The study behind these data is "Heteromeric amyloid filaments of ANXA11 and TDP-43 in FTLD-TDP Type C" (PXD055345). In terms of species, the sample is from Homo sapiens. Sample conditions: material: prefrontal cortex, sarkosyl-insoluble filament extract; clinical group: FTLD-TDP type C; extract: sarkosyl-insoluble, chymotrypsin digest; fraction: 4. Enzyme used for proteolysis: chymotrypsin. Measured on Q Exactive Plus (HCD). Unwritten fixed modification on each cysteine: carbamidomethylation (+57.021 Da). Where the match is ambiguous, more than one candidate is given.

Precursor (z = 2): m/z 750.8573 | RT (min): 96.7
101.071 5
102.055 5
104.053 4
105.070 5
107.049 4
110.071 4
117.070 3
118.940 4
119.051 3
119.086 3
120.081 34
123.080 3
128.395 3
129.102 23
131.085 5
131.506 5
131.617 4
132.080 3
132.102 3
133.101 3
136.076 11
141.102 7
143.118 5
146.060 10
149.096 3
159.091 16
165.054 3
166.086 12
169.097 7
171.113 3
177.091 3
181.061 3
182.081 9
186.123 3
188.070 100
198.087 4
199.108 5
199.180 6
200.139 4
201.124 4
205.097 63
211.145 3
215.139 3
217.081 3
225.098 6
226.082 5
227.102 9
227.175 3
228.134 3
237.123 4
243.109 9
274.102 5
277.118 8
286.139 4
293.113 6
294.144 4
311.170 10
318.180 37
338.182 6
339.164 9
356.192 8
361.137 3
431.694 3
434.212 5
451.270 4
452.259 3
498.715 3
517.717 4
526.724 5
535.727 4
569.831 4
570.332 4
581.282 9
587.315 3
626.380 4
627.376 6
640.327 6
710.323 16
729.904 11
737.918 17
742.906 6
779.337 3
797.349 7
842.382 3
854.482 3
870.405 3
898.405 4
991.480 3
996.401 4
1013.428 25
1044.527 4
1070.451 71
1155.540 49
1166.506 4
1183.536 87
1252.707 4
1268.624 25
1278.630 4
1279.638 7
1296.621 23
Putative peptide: RNYFESTDGLIW
Match confidence: almost certain
Modified residues: none
Molecular formula: C69H97N17O21
Share of listed intensity explained: 55%
Protein's organism: Homo sapiens
Neutral mass: 1499.700 Da
Peak assignments:
1183.536: b10
1070.451: b9
205.097: y1
1155.540: a10
318.180: y2
120.081: immonium F
1013.428: b8
1268.624: a11
1296.621: b11
710.323: b5
159.091: immonium W
136.076: immonium Y
581.282: b4
277.118: internal-FE
797.349: b6
199.180: internal-LI-CO
102.055: immonium E
143.118: internal-GL-CO
434.212: b3
526.724: b9-H2O^2+
274.102: internal-TDG
286.139: internal-DGL
535.727: b9^2+
898.405: b7
1166.506: b10-NH3
996.401: b8-NH3
171.113: internal-GL
779.337: b6-H2O
870.405: a7
361.137: internal-STDG
217.081: internal-ES
227.175: internal-LI